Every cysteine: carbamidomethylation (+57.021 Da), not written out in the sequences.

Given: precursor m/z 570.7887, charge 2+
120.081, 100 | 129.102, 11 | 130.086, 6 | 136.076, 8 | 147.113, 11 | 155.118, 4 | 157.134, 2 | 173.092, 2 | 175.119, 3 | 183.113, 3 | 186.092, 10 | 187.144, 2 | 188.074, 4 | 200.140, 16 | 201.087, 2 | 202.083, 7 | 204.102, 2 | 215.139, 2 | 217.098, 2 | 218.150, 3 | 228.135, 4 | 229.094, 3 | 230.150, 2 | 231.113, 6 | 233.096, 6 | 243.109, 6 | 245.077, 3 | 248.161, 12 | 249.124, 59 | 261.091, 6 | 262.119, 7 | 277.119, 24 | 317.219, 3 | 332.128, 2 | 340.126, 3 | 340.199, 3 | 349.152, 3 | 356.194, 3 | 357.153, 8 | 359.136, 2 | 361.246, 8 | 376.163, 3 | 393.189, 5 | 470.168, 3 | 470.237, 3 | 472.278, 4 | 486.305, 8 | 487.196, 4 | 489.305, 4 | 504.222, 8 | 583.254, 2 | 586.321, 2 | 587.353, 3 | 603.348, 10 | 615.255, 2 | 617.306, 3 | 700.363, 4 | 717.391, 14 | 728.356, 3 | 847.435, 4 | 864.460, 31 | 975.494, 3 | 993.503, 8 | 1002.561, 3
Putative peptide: FEFNNQLTK
Confidence in the match: secure
Mods: none; Bond coverage: 8 of 8; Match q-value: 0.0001; Protein match: site-specific DNA-methyltransferase (adenine-specific) (hsdM, D5RDS5); Order not shown by the fragments: none
Peaks accounted for: {"120.081": "immonium F", "129.102": "y1-H2O", "130.086": "y1-NH3", "147.113": "y1", "187.144": "int. LT-CO", "215.139": "int. LT", "229.094": "int. NN", "230.150": "y2-H2O", "243.109": "int. NQ", "248.161": "y2", "249.124": "a2", "262.119": "int. FN", "277.119": "b2", "356.194": "int. NQL", "357.153": "int. NNQ", "361.246": "y3", "376.163": "int. FNN", "470.237": "int. NNQL", "472.278": "y4-NH3", "489.305": "y4", "504.222": "int. FNNQ", "586.321": "y5-NH3", "603.348": "y5", "700.363": "y6-NH3", "717.391": "y6", "847.435": "y7-NH3", "864.460": "y7", "975.494": "y8-H2O", "993.503": "y8"}

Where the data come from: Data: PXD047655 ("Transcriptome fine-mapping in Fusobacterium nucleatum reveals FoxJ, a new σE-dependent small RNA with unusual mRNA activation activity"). The sample material stems from Fusobacterium nucleatum subsp. nucleatum ATCC 23726. The sample: strain: ATCC 23726; material: cells; genome: NZ_CP028109.1. The proteins were cleaved with trypsin. Spectra were recorded on Orbitrap Fusion using HCD fragmentation.